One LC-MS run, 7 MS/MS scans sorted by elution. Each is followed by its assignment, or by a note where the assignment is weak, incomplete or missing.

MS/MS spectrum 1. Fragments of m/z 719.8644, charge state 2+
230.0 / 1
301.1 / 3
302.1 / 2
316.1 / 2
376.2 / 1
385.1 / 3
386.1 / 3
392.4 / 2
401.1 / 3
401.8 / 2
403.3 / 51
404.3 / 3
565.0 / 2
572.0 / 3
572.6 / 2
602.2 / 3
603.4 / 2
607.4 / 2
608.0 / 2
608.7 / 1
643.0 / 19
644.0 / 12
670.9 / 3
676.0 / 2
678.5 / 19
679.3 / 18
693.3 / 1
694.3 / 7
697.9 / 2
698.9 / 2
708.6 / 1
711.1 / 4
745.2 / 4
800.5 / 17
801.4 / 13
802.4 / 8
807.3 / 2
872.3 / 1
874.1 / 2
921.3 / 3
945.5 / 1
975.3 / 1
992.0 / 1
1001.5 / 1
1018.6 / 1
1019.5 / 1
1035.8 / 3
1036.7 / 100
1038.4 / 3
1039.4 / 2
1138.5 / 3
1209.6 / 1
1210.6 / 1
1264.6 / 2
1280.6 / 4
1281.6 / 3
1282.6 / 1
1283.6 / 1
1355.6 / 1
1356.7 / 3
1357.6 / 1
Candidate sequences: {"(+229.16)-AYTELNDPMR": "99%"}
Calculated monoisotopic mass: 1437.7125 Da; Intensity explained: 50%; Precursor neutral mass: 1437.714 Da; Peptide ends: one end was not made by the enzyme
Peaks accounted for: 301.1 [b1]; 385.1 [y3-H2O]; 386.1 [y3-NH3]; 403.3 [y3]; 404.3 [y3 isotope]; 694.3 [b4]; 711.1 [p-H2O++]; 745.2 [y6]; 921.3 [b6]; 1036.7 [b7]; 1138.5 [y9]

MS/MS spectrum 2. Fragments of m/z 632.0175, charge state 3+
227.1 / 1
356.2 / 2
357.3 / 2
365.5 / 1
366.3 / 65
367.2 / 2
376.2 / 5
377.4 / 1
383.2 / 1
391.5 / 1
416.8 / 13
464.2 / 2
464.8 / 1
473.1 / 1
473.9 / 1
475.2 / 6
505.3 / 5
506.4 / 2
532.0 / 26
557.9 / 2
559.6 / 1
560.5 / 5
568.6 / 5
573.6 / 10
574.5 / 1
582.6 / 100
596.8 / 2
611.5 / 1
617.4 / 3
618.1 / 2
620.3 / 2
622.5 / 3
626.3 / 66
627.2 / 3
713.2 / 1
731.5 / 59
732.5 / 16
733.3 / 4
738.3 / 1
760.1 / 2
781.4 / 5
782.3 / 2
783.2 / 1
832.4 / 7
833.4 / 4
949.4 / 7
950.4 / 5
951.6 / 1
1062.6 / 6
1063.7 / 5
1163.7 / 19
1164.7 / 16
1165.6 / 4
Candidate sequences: {"(+229.16)-PYQYPALTPEQ(+0.98)K(+229.16)": "99%"}
Calculated monoisotopic mass: 1893.0290 Da; Intensity explained: 89%; Precursor neutral mass: 1893.031 Da
Peaks accounted for: 366.3 [y4++]; 376.2 [y1]; 377.4 [y1 isotope]; 416.8 [y5++]; 475.2 [b6++]; 505.3 [y2]; 506.4 [y2 isotope]; 532.0 [b7++]; 573.6 [b8-H2O++]; 582.6 [b8++]; 617.4 [y3-NH3]; 626.3 [p-H2O+++]; 731.5 [y4]; 732.5 [y4 isotope]; 781.4 [b4]; 782.3 [b4 isotope]; 832.4 [y5]; 833.4 [y5 isotope]; 949.4 [b6]; 950.4 [b6 isotope]; 1062.6 [b7]; 1063.7 [b7 isotope]; 1163.7 [b8]; 1164.7 [b8 isotope]

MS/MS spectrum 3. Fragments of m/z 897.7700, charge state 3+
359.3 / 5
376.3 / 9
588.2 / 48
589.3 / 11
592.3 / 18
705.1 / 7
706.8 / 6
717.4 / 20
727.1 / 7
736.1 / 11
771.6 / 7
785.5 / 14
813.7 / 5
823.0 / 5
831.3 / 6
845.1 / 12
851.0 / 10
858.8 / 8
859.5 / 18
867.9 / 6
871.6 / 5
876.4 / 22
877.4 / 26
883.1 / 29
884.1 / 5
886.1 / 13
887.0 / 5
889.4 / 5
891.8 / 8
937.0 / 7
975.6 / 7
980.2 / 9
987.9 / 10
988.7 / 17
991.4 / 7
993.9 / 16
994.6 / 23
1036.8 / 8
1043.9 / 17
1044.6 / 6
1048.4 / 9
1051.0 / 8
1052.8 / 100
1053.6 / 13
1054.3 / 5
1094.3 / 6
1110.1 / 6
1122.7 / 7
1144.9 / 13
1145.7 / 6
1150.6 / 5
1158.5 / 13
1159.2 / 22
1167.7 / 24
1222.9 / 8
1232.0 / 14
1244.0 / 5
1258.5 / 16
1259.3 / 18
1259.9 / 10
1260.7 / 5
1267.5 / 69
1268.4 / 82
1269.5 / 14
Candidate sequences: unassigned
Precursor neutral mass: 2690.288 Da

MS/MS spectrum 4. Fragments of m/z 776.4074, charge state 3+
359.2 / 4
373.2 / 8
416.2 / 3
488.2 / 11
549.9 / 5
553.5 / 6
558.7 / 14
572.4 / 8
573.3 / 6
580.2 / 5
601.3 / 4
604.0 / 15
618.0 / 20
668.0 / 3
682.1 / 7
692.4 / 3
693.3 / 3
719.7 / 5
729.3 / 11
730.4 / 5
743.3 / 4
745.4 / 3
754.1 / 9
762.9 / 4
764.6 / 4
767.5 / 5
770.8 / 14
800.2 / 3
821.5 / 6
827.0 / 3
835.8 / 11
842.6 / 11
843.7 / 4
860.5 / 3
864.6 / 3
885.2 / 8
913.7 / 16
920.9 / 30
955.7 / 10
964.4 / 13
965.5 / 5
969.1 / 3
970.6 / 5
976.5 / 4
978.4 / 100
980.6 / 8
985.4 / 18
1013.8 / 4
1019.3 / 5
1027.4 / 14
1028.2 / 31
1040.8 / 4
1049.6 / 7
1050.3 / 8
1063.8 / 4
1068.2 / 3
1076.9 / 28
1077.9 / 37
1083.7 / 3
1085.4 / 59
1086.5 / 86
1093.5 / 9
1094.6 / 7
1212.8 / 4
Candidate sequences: {"(+229.16)-EELQLLQEQGSYVGEVVR, carrying a sodium ion in place of a proton (+21.982 Da) at an undetermined site": "90%"}
Precursor neutral mass: 2326.200 Da
Peaks accounted for: 359.2 [b1]; 373.2 [y3]; 488.2 [b2]; 601.3 [b3]; 618.0 [b8++]; 729.3 [b4]; 730.4 [b4 isotope]; 743.3 [y13++]; 754.1 [b11++]; 821.5 [y7]; 835.8 [b12++]; 913.7 [b14++]; 920.9 [y16++]; 978.4 [b15++]; 985.4 [y17++]; 1027.4 [b16++]; 1076.9 [b17++]; 1083.7 [b7]; 1093.5 [y10]; 1094.6 [y10 isotope]

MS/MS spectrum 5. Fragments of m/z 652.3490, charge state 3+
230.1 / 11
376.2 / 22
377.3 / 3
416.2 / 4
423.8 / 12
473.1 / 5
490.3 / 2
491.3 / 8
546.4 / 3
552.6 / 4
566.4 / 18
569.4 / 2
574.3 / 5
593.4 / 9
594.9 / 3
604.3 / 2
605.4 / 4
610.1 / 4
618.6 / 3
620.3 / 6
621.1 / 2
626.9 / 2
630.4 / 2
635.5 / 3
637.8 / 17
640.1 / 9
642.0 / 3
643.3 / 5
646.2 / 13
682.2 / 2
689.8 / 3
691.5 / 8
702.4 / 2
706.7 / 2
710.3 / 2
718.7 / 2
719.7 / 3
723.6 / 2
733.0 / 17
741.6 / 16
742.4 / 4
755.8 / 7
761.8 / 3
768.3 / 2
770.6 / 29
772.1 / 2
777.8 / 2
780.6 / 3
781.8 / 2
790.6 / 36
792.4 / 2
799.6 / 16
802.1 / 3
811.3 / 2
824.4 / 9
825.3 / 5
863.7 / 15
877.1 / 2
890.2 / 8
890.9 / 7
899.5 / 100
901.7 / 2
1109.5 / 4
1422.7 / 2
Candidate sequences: {"(+229.16)-WGTPVPLEGFEDK(+229.16), carrying a sodium ion in place of a proton (+21.982 Da) at an undetermined site": "90%"}
Precursor neutral mass: 1954.025 Da
Peaks accounted for: 376.2 [y1]; 377.3 [y1 isotope]; 416.2 [b1]; 491.3 [y2]; 566.4 [b8++]; 574.3 [b3]; 593.4 [y8++]; 594.9 [b9++]; 620.3 [y3]; 646.2 [p-H2O+++]; 691.5 [y10++]; 733.0 [b11++ or y11-H2O++]; 741.6 [y11++]; 770.6 [y12++ or b5]; 790.6 [b12++]; 824.4 [y5]; 825.3 [y5 isotope]

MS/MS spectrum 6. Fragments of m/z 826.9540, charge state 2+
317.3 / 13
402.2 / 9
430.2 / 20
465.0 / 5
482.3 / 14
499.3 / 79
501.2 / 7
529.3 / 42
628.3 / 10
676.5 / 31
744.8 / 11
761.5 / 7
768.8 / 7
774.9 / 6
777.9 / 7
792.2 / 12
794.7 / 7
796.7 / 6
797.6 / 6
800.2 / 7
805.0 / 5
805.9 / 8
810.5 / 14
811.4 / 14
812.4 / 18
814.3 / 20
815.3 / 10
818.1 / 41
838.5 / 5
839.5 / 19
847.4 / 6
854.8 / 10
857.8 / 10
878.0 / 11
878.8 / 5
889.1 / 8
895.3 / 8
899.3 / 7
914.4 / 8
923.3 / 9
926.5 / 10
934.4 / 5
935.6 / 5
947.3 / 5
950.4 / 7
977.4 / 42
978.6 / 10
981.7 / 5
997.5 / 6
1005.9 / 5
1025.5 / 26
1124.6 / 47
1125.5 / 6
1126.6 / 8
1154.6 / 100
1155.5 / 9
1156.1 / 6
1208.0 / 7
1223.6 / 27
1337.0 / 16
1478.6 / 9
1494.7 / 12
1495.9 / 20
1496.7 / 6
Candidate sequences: {"(+229.16)-SLVFYWEPLNR": "99%"}
Calculated monoisotopic mass: 1651.8925 Da; Intensity explained: 65%; Precursor neutral mass: 1651.893 Da; Peptide ends: one end was not made by the enzyme
Peaks accounted for: 317.3 [b1]; 402.2 [y3 or a2]; 430.2 [b2]; 482.3 [y4-NH3]; 499.3 [y4]; 501.2 [a3]; 529.3 [b3]; 628.3 [y5]; 676.5 [b4]; 811.4 [a5]; 814.3 [y6]; 815.3 [y6 isotope]; 818.1 [p-H2O++]; 839.5 [b5]; 977.4 [y7]; 997.5 [a6]; 1025.5 [b6]; 1124.6 [y8]; 1125.5 [y8 isotope]; 1126.6 [a7]; 1154.6 [b7]; 1155.5 [b7 isotope]; 1223.6 [y9]; 1478.6 [b10]

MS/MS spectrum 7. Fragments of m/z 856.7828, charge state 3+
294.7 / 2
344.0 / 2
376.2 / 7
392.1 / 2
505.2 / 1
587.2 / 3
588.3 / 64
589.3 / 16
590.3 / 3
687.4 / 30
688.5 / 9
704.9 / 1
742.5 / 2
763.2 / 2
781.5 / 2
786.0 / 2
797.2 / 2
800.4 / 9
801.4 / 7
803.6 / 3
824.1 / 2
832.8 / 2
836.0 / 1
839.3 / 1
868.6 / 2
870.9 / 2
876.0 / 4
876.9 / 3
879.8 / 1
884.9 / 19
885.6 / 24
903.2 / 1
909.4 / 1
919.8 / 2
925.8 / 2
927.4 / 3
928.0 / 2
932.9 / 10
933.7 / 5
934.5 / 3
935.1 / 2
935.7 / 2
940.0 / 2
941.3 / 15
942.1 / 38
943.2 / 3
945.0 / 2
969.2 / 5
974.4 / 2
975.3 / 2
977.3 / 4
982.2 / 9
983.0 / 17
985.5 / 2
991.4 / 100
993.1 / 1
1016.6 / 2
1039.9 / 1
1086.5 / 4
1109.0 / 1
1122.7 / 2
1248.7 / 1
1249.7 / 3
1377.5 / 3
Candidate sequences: {"NEFLLLHAFYENNYIVPDK(+229.16)": "99%"}
Calculated monoisotopic mass: 2567.3263 Da; Intensity explained: 59%; Precursor neutral mass: 2567.327 Da
Peaks accounted for: 294.7 [y3++]; 376.2 [y1]; 588.3 [y3]; 687.4 [y4]; 688.5 [y4 isotope]; 742.5 [y10++]; 800.4 [y5]; 803.6 [b13++]; 876.0 [b14-H2O++]; 884.9 [b14++]; 932.9 [b15-NH3++ or b15-H2O++]; 941.3 [b15++]; 982.2 [b16-H2O++ or b16-NH3++]; 991.4 [b16++]; 1377.5 [b11]

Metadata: Sample species: Homo sapiens. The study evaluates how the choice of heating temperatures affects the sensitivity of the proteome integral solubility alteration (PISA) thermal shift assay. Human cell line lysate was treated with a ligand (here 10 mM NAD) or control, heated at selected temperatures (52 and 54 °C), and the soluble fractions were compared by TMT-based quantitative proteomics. Sample conditions: material: cell line lysate. The digesting enzyme was trypsin. Fragmentation was carried out by CID, with Orbitrap Fusion as the instrument. Fragment tolerance: 0.5 m/z.